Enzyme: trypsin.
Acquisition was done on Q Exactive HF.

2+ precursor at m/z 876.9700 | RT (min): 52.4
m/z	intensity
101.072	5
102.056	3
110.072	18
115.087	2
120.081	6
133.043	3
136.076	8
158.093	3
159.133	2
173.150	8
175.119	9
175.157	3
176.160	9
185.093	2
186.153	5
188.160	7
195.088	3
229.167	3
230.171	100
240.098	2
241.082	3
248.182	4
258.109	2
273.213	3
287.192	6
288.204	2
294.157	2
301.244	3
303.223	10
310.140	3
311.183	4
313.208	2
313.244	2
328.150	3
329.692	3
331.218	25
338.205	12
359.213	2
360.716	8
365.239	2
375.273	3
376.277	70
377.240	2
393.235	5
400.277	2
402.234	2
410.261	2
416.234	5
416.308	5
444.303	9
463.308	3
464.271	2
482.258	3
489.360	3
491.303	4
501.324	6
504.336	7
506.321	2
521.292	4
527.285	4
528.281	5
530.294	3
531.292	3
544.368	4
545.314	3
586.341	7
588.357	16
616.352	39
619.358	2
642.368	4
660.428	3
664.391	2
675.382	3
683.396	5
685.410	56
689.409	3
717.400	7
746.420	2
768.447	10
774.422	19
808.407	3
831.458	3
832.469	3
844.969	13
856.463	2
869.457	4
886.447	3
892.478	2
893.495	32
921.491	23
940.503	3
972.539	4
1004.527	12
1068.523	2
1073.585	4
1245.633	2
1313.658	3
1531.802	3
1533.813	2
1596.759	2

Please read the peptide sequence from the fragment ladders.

Neutral mass 1751.925 Da (precursor m/z 876.9700, 2+).

y ions read from the C-terminal end; the starting point is water plus a proton (19.018):
y1 376.277: +357.259 = K(+229.16)
y2 491.303: +115.026 = D
y3 588.357: +97.054 = P
y4 685.410: +97.053 = P
MH+ exceeds the last y ion by 1067.52, corresponding to an unresolved gap

b fragments, read from the N-terminus, starting with one proton (1.007):
b1 331.218: +330.211 = T with the terminal +229.16
b2 444.303: +113.085 = L/I
b3 501.324: +57.021 = G
b4 616.352: +115.028 = D
b5 717.400: +101.048 = T
b6 774.422: +57.022 = G
b7 921.491: +147.069 = F
b8 1068.523: +147.032 = M(+15.99)

[TMT6plex]-TLGDTGFM[Oxidation]PPDK[TMT6plex] matches; calculated mass 1751.917 Da. The mass differences alone cannot distinguish L from I.

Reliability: firm
Identified fragments: imm F 120.081; tag ion 230.171; a1 303.223; int PPD 310.140; b1 331.218; y1 376.277; a2 416.308; b2 444.303; y2 491.303; b3 501.324; y3 588.357; b4 616.352; y4 685.410; a5 689.409; b5 717.400; y5-CH4SO 768.447; b6 774.422; precursor-CH4SO²⁺ 844.969; a7 893.495; b7 921.491; y7-CH4SO 972.539; b8-CH4SO 1004.527; b8 1068.523; y8-CH4SO 1073.585; y10-CH4SO 1245.633; b11-CH4SO 1313.658